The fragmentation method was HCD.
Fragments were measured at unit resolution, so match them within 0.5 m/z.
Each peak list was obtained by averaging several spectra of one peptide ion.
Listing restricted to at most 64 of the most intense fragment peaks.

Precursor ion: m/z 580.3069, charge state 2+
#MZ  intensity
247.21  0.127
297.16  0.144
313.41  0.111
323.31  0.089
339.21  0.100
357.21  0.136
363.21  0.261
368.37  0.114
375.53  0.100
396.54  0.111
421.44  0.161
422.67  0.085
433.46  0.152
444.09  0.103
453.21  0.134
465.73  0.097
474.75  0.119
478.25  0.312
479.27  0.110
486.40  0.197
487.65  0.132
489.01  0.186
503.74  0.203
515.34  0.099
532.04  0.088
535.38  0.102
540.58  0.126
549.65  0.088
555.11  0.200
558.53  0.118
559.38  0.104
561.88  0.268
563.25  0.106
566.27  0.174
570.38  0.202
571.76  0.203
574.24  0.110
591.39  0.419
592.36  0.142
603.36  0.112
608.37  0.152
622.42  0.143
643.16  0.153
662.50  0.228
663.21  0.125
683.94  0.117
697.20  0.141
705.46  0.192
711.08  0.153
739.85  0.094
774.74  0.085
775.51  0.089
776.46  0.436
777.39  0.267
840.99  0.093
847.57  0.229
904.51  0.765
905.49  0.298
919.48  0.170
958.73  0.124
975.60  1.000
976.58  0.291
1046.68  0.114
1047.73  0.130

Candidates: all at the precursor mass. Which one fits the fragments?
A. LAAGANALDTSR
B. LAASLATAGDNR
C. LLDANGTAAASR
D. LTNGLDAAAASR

LAAGANALDTSR, listed as A. Counting the matched b and y ions gives 11 for A, 5 for B, 1 for C and 2 for D.

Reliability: very high, 99%
Marked peaks:
ion	m/z
y10	975.60
y9	904.51
y7	776.46
y5	591.39
y4	478.25
y9 isotope	905.49
y10 isotope	976.58
y7 isotope	777.39
y3	363.21
y8	847.57
y6	662.50
y5 isotope	592.36
y11	1046.68
y4 isotope	479.27